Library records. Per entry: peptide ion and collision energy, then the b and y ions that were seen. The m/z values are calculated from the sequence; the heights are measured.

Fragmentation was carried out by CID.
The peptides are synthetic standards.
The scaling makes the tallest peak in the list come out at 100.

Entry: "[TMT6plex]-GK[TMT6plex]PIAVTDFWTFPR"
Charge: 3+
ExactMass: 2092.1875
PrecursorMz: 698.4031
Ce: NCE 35
mass: [272.172, 287.192, 322.728, 371.255, 419.240, 427.221, 427.797, 463.315, 512.850, 520.288, 563.373, 584.793, 620.887, 644.450, 676.854, 706.367, 787.461, 837.985, 853.436, 854.586, 904.009, 911.519, 925.624, 960.045, 968.462, 1069.510, 1168.579, 1239.616, 1240.767, 1449.753]
ab: [2, 1, 7, 1, 2, 12, 5, 31, 20, 5, 8, 2, 100, 4, 10, 3, 8, 4, 38, 22, 3, 2, 3, 4, 31, 10, 6, 9, 5, 4]
label: ["y2", "b1", "b2²⁺", "b3²⁺", "y3", "y6²⁺", "b4²⁺", "b5²⁺", "b6²⁺", "y4", "b7²⁺", "y9²⁺", "b8²⁺", "b2", "y11²⁺", "y5", "b10²⁺", "b11²⁺", "y6", "b4", "y13²⁺", "b12²⁺", "b5", "b13²⁺", "y7", "y8", "y9", "y10", "b8", "y12"]

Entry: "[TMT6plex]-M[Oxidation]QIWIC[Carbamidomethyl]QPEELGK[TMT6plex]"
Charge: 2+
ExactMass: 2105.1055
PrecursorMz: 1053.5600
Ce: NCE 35
mass: [376.276, 433.297, 546.381, 618.348, 675.424, 801.432, 804.428, 901.519, 917.512, 1029.578, 1189.608, 1205.601, 1302.654, 1488.772, 1730.844]
ab: [14, 29, 29, 29, 29, 43, 29, 100, 29, 29, 100, 29, 57, 57, 14]
label: ["y1", "y2", "y3", "b3", "y4", "y11²⁺", "b4", "y6", "b5", "y7", "y8", "b7", "b8", "y10", "b12"]

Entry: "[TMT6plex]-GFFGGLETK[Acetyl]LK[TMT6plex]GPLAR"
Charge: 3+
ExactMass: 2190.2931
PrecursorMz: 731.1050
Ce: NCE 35
mass: [228.650, 287.192, 434.260, 435.790, 456.293, 492.332, 513.314, 577.385, 581.328, 627.908, 638.350, 692.430, 695.371, 805.993, 808.456, 840.000, 868.511, 870.572, 879.527, 937.498, 953.062, 973.579, 983.656, 1009.098, 1038.546, 1153.762, 1208.651, 1254.810, 1321.735, 1553.958]
ab: [2, 4, 11, 9, 6, 1, 21, 2, 9, 100, 8, 21, 29, 36, 10, 56, 32, 21, 31, 47, 16, 35, 23, 50, 4, 4, 3, 4, 7, 3]
label: ["y4²⁺", "b1", "b2", "y6²⁺", "y4", "y7²⁺", "y5", "y8²⁺", "b3", "y9²⁺", "b4", "y10²⁺", "b5", "y13²⁺", "b6", "b11²⁺", "b12²⁺", "y6", "y14²⁺", "b7", "y15²⁺", "b14²⁺", "y7", "b15²⁺", "b8", "y8", "b9", "y9", "b10", "y12"]

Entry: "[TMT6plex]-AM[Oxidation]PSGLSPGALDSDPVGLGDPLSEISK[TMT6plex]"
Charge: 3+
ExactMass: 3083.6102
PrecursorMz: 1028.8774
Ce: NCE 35
mass: [301.207, 376.276, 448.243, 463.308, 501.805, 559.319, 576.392, 587.829, 632.328, 644.372, 672.882, 689.349, 705.434, 722.416, 770.943, 792.466, 802.433, 828.456, 871.972, 889.465, 905.551, 929.486, 986.518, 1002.603, 1021.546, 1043.539, 1050.057, 1098.583, 1114.576, 1117.630, 1142.099, 1174.652, 1198.641, 1227.661, 1287.736, 1319.195, 1342.687, 1344.757, 1429.719, 1443.826, 1540.878, 1544.746, 1655.905, 1740.868, 1742.937, 1797.889, 1910.973]
ab: [2, 11, 7, 28, 13, 3, 16, 3, 4, 6, 100, 4, 11, 1, 49, 23, 35, 16, 21, 93, 4, 14, 14, 44, 1, 4, 2, 48, 11, 21, 19, 96, 4, 21, 6, 5, 12, 36, 10, 2, 12, 36, 2, 37, 17, 1, 3]
label: ["b1", "y1", "b2", "y2", "y7²⁺", "y8²⁺", "y3", "y9²⁺", "b4", "y10²⁺", "y11²⁺", "b5", "y4", "y12²⁺", "y13²⁺", "y5", "b6", "y14²⁺", "y15²⁺", "b7", "y6", "y16²⁺", "b8", "y7", "y18²⁺", "b9", "y19²⁺", "y20²⁺", "b10", "y8", "y21²⁺", "y9", "y22²⁺", "b11", "y10", "y25²⁺", "b12", "y11", "b13", "y12", "y13", "b14", "y14", "b16", "y15", "b17", "b18"]

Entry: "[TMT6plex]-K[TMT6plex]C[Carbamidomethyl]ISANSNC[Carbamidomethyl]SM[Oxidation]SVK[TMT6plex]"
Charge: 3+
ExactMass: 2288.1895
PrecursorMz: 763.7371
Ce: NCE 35
mass: [376.276, 430.775, 474.291, 475.344, 509.810, 562.376, 566.831, 610.347, 667.369, 709.412, 747.459, 790.900, 796.444, 864.418, 907.934, 956.474, 957.468, 1018.612, 1132.655]
ab: [100, 20, 40, 40, 20, 80, 80, 40, 100, 20, 60, 80, 40, 40, 20, 20, 60, 20, 20]
label: ["y1", "b3²⁺", "b4²⁺", "y2", "b5²⁺", "y3", "b6²⁺", "b7²⁺", "b8²⁺", "y4", "b2", "b10²⁺", "y5", "b11²⁺", "b12²⁺", "y6", "b13²⁺", "b5", "b6"]

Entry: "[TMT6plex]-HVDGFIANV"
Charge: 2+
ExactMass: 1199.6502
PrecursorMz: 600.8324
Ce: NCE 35
mass: [232.129, 303.166, 393.211, 416.250, 449.753, 466.298, 485.271, 542.293, 581.324, 785.414, 898.498, 969.536]
ab: [4, 3, 4, 2, 15, 1, 21, 100, 2, 9, 15, 16]
label: ["y2", "y3", "b5²⁺", "y4", "b6²⁺", "b2", "b7²⁺", "b8²⁺", "b3", "b5", "b6", "b7"]

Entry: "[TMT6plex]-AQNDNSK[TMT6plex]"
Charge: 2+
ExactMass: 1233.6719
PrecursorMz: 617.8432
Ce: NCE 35
mass: [301.207, 376.276, 429.266, 463.308, 543.309, 577.351, 658.336, 692.378, 772.379, 806.421, 859.411, 934.479]
ab: [11, 16, 15, 8, 13, 93, 100, 9, 9, 14, 7, 17]
label: ["b1", "y1", "b2", "y2", "b3", "y3", "b4", "y4", "b5", "y5", "b6", "y6"]

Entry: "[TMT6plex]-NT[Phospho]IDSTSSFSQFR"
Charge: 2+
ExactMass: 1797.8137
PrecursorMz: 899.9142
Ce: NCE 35
mass: [322.187, 344.213, 386.193, 429.709, 450.246, 480.233, 523.749, 525.227, 537.278, 581.262, 638.311, 684.346, 728.311, 753.338, 771.378, 840.370, 858.410, 941.418, 959.458, 1028.450, 1046.490, 1115.482, 1161.517, 1262.550, 1274.601, 1455.615, 1477.641, 1624.709]
ab: [1, 8, 2, 1, 2, 2, 2, 14, 7, 1, 34, 7, 7, 45, 11, 11, 17, 3, 11, 11, 89, 1, 50, 3, 100, 3, 2, 5]
label: ["y2", "b1", "y6²⁺", "y7²⁺", "y3", "y8²⁺", "y9²⁺", "b2", "y4", "y10²⁺", "b3", "y5", "y12²⁺", "b4", "y6", "b5", "y7", "b6", "y8", "b7", "y9", "b8", "y10", "b9", "y11", "y12", "b11", "b12"]

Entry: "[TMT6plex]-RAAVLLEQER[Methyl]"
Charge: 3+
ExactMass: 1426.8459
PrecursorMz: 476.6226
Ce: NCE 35
mass: [189.135, 193.639, 229.158, 264.676, 314.211, 318.177, 370.753, 401.227, 427.295, 446.236, 450.761, 457.308, 491.816, 555.845, 575.278, 620.367, 627.414, 688.362, 740.498, 801.446]
ab: [6, 1, 1, 2, 3, 1, 8, 100, 9, 7, 1, 2, 7, 8, 9, 21, 4, 6, 3, 1]
label: ["y1", "b1²⁺", "b2²⁺", "b3²⁺", "b4²⁺", "y2", "b5²⁺", "y6²⁺", "b6²⁺", "y3", "y7²⁺", "b2", "b7²⁺", "b8²⁺", "y4", "b9²⁺", "b4", "y5", "b5", "y6"]

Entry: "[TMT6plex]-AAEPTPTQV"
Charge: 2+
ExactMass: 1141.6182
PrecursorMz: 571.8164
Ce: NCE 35
mass: [246.145, 372.244, 444.245, 501.287, 642.346, 699.387, 771.388, 842.425, 897.488]
ab: [3, 2, 56, 18, 13, 100, 1, 2, 9]
label: ["y2", "b2", "y4", "b3", "y6", "b5", "y7", "y8", "b7"]

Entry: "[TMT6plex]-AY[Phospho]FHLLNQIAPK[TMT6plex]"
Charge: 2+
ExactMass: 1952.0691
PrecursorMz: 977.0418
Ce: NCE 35
mass: [301.207, 376.276, 450.279, 473.328, 506.821, 527.770, 544.366, 563.363, 584.791, 631.893, 648.821, 657.450, 691.305, 705.363, 740.881, 785.508, 789.408, 828.364, 899.551, 941.448, 1012.635, 1054.532, 1125.719, 1168.575, 1262.778, 1296.634, 1409.847, 1480.755, 1577.808]
ab: [6, 83, 3, 100, 2, 2, 30, 4, 6, 8, 3, 26, 21, 9, 10, 13, 41, 26, 55, 56, 19, 17, 29, 18, 14, 24, 49, 59, 25]
label: ["b1", "y1", "y6²⁺", "y2", "y7²⁺", "b6²⁺", "y3", "y8²⁺", "b7²⁺", "y9²⁺", "b8²⁺", "y4", "b3", "b9²⁺", "b10²⁺", "y5", "b11²⁺", "b4", "y6", "b5", "y7", "b6", "y8", "b7", "y9", "b8", "y10", "b10", "b11"]

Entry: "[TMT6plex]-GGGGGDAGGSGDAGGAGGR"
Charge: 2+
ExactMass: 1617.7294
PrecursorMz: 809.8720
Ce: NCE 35
mass: [287.192, 344.213, 360.199, 401.235, 417.220, 458.256, 474.242, 515.278, 545.279, 630.304, 660.306, 701.342, 717.327, 758.363, 815.385, 861.381, 902.417, 918.402, 959.438, 989.440, 1074.465, 1104.466, 1145.502, 1161.488, 1202.524, 1218.509, 1259.545, 1275.531, 1330.582, 1332.552, 1444.625]
ab: [1, 2, 1, 3, 2, 2, 3, 3, 100, 94, 2, 11, 4, 5, 2, 4, 5, 8, 4, 82, 86, 2, 6, 2, 3, 1, 3, 2, 4, 2, 3]
label: ["b1", "b2", "y4", "b3", "y5", "b4", "y6", "b5", "y7", "b6", "y8", "b7", "y9", "b8", "b9", "y11", "b10", "y12", "b11", "y13", "b12", "y14", "b13", "y15", "b14", "y16", "b15", "y17", "b16", "y18", "b18"]